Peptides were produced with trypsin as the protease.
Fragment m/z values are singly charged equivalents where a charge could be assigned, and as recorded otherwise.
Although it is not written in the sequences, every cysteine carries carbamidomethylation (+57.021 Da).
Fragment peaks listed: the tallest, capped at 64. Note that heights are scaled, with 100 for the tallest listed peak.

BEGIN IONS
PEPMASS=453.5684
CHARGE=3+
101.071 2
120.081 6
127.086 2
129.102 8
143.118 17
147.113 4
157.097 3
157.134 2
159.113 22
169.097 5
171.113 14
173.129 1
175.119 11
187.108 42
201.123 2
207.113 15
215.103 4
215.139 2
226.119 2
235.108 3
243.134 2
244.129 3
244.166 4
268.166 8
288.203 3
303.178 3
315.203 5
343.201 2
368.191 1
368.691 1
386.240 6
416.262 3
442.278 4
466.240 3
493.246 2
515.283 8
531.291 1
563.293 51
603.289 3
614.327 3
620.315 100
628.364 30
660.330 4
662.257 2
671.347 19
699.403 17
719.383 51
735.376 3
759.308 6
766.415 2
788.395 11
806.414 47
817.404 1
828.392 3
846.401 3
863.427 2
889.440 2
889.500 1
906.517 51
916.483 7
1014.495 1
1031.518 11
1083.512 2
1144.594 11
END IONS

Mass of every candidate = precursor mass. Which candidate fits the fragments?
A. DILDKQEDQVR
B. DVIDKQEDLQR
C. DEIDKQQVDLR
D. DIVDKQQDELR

Answer: B
Matched fragment ions of the b and y series: 1 for A, 10 for B, 2 for C and 6 for D.

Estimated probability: 99%
Fragment matches: 187.108 a2 | 1031.518 y8 | 175.119 y1 | 1144.594 y9 | 788.395 y6 | 916.483 y7 | 660.330 y5 | 215.103 b2 | 303.178 y2 | 416.262 y3 | 101.071 Imm-Q | 1014.495 y8-17 | 531.291 y4